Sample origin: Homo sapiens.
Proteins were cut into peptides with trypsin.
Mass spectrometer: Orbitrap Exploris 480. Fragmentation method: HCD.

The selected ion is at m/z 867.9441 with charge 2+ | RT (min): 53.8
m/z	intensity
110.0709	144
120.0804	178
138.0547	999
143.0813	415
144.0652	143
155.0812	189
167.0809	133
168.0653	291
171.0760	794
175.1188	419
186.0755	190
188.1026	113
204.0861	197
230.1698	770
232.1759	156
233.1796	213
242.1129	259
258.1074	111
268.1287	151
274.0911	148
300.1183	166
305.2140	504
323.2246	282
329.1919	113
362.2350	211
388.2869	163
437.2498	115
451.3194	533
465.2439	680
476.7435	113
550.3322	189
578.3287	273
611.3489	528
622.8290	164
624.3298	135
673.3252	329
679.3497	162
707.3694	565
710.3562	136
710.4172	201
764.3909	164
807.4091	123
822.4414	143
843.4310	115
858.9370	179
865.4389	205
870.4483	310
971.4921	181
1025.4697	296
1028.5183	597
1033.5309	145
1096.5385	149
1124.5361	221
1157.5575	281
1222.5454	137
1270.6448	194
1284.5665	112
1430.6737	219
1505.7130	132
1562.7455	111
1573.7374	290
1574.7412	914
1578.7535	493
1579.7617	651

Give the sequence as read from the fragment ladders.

The precursor is at m/z 867.9441, its charge is 2+, and its neutral mass is 1733.874 Da.

y ladder, starting at 19.018 for water plus a proton, read from the C-terminus:
y1 451.3194: +432.3016 = K(+304.21)
y2 611.3489: +160.0295 = C(+57.02)
y3 710.4172: +99.0683 = V
y4 870.4483: +160.0311 = C(+57.02)
y5 971.4921: +101.0438 = T
y6 1028.5183: +57.0262 = G
y7 1157.5575: +129.0392 = E
y8 1270.6448: +113.0873 = L/I
Beyond the last y ion, up to the whole peptide (MH+): 464.24 = C(+57.02) with the terminal +304.21

The b series is read from the N-terminus and starts from a proton (1.007):
b1 465.2439: +464.2366 = C(+57.02) with the terminal +304.21
b2 578.3287: +113.0848 = L/I
b3 707.3694: +129.0407 = E
b4 764.3909: +57.0215 = G
b5 865.4389: +101.0480 = T
b6 1025.4697: +160.0308 = C(+57.02)
b7 1124.5361: +99.0664 = V
b8 1284.5665: +160.0304 = C(+57.02)
What is left from the last b ion to MH+ less water: 432.30 = K(+304.21)

The match is [TMTpro]-C[Carbamidomethyl]IEGTC[Carbamidomethyl]VC[Carbamidomethyl]K[TMTpro] (calculated mass 1733.876 Da). The masses do not tell L from I, so that choice is not read from the ladders.

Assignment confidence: almost certain
Explained peaks:
| m/z | ion |
|---|---|
| 305.2140 | whole tag |
| 437.2498 | a(1) |
| 451.3194 | y(1) |
| 465.2439 | b(1) |
| 550.3322 | a(2) |
| 578.3287 | b(2) |
| 611.3489 | y(2) |
| 707.3694 | b(3) |
| 710.4172 | y(3) |
| 764.3909 | b(4) |
| 858.9370 | prec-H2O++ |
| 865.4389 | b(5) |
| 870.4483 | y(4) |
| 971.4921 | y(5) |
| 1025.4697 | b(6) |
| 1028.5183 | y(6) |
| 1096.5385 | a(7) |
| 1124.5361 | b(7) |
| 1157.5575 | y(7) |
| 1270.6448 | y(8) |
| 1284.5665 | b(8) |